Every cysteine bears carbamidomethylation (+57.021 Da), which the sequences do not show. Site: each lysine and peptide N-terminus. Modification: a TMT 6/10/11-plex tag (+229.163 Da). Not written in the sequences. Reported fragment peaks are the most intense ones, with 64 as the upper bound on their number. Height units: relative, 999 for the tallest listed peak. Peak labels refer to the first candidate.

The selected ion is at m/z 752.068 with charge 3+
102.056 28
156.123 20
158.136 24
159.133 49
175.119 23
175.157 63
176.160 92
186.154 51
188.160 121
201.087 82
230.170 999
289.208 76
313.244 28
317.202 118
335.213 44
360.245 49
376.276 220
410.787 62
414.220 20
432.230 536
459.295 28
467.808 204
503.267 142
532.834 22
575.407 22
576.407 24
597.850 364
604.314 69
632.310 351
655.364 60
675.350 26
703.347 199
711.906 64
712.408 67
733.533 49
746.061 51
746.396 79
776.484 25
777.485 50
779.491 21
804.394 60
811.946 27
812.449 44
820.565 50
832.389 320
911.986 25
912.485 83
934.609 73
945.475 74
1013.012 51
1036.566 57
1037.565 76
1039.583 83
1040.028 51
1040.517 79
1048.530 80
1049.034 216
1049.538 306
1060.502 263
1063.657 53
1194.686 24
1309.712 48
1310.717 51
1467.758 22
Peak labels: 376.276 y1, 733.533 y2, 820.565 y3, 410.787 y3++, 934.609 y4, 467.808 y4++, 1063.657 y5, 1194.686 y6, 597.850 y6++, 1309.712 y7, 655.364 y7++, 711.906 y8++, 811.946 y10++, 911.986 y12++, 317.202 b1, 432.230 b2, 503.267 b3, 632.310 b4, 703.347 b5, 832.389 b6, 945.475 b7, 1060.502 b8, 459.295 y4-NH3++, 414.220 b2-H2O, 289.208 a1, 604.314 a4, 675.350 a5, 804.394 a6, 746.061 p-H2O+++, 746.396 p-NH3+++, 201.087 int. AE, 102.056 immonium E, 230.170 whole tag, 712.408 y8++ M+1, 812.449 y10++ M+1, 1310.717 y7 M+1
Leading candidate: SDAEAEIDMENSKK
Conf.: 0.99
Other candidates: none found
Chemical formula: C86[13C]12H163N20[15N]3O34S; Monoisotopic mass: 2253.1767 Da; Intensity explained: 73%; Measured neutral mass: 2253.182 Da; Order not shown by the fragments: none

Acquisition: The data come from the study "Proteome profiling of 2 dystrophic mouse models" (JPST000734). The sample was taken from Mus musculus. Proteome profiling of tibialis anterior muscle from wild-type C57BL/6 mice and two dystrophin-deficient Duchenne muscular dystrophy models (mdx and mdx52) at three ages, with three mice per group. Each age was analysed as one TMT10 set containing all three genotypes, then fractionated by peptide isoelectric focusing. Protease used: trypsin. The peptide ions were fragmented by HCD; the mass spectrometer was Q Exactive.